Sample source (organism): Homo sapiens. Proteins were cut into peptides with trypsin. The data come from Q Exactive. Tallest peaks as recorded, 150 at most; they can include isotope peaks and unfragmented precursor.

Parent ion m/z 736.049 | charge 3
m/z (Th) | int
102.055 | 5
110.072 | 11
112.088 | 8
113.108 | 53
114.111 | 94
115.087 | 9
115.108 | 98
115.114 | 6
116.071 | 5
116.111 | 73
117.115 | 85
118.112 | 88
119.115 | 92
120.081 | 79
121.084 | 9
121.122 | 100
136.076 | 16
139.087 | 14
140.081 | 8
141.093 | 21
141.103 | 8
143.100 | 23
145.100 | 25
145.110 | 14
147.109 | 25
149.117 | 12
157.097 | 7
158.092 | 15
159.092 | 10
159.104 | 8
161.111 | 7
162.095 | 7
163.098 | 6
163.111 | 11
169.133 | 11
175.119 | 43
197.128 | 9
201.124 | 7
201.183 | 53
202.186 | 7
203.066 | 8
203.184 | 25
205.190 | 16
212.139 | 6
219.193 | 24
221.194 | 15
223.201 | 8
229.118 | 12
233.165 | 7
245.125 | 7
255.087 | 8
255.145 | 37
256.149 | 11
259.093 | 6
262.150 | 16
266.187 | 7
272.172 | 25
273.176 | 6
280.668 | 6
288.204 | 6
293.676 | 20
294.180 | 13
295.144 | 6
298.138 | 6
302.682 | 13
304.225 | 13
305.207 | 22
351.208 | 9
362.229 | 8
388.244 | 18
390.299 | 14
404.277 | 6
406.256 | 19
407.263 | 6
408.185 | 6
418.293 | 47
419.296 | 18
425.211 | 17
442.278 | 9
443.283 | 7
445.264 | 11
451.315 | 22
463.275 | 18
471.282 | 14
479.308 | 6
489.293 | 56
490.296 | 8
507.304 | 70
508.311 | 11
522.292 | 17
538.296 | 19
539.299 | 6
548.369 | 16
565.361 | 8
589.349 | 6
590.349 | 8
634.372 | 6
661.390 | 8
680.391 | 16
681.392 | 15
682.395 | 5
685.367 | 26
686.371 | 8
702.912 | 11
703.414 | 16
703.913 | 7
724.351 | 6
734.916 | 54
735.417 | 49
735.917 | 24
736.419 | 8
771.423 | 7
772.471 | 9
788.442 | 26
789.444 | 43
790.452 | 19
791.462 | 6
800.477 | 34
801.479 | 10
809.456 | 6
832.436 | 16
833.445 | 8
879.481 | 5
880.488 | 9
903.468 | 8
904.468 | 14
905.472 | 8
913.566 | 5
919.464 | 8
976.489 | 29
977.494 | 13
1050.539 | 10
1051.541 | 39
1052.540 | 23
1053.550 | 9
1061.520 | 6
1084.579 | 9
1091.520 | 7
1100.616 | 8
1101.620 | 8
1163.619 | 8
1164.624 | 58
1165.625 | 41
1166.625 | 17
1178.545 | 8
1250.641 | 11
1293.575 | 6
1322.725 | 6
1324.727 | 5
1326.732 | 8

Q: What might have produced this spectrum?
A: [iTRAQ8plex]-TTPPVLDSDGSFFLYSR, 0.99

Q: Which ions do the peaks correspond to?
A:
reporter ion	121.12
reporter ion	115.11
reporter ion	114.11
reporter ion	119.12
reporter ion	118.11
reporter ion	117.12
reporter ion	116.11
b(2)	507.30
b(2)-H2O	489.29
reporter ion	113.11
y(1)	175.12
b(5)	800.48
y(8)	976.49
y(5)	685.37
y(4)	538.30
b(1)	406.26
y(3)	425.21
int(PPVLD)	522.29
y(2)	262.15
y(6)	832.44
immonium Y	136.08
y(1)-NH3	158.09
int(PPV)	294.18
y(8) 13C	977.49
b(2) 13C	508.31
b(5) 13C	801.48
y(5) 13C	686.37
b(2)-H2O 13C	490.30
immonium R-NH3	112.09
y(10)	1178.55
y(6) 13C	833.45
y(7)	919.46
y(2)-NH3	245.13
y(9)	1091.52
y(11)	1293.58
a(2)	479.31
y(3)-NH3	408.19
reporter ion	115.11
int(PPVL)	407.26
y(4) 13C	539.30
b(6)	913.57

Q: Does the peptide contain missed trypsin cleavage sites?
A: Count: 0.

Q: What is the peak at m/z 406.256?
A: It is b(1) at m/z 406.256: the first residue (T), charge 1+.

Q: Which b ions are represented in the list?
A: b1, b2, b5 and b6.